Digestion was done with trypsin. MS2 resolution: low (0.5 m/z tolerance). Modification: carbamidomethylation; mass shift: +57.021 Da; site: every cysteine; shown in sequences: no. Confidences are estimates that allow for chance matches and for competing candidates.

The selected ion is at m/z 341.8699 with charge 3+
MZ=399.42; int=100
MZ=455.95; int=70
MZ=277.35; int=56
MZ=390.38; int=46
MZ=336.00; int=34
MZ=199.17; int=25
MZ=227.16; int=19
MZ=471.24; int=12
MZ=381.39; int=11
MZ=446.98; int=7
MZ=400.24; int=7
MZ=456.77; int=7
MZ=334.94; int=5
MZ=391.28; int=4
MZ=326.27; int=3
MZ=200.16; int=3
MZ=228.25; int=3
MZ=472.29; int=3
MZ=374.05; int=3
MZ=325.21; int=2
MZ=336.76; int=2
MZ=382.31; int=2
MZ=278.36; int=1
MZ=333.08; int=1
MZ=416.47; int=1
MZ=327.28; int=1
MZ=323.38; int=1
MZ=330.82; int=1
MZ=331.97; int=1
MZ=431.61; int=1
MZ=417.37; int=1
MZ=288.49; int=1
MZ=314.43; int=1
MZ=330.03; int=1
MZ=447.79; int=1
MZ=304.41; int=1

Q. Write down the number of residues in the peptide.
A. 8 residues in total.

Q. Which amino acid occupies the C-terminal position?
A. It is arginine (R).

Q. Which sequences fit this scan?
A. LLEDHKLR
Confidence: 0.99
Also possible: none close

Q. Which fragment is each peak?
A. a(2) at 199.17, b(2) at 227.16, y(4)^2 at 277.35, y(5)^2 at 334.94, precursor-H2O^3 at 336.00, y(6)^2 at 399.42, y(7)^2 at 455.95, b(4) at 471.24, b(4)+i at 472.29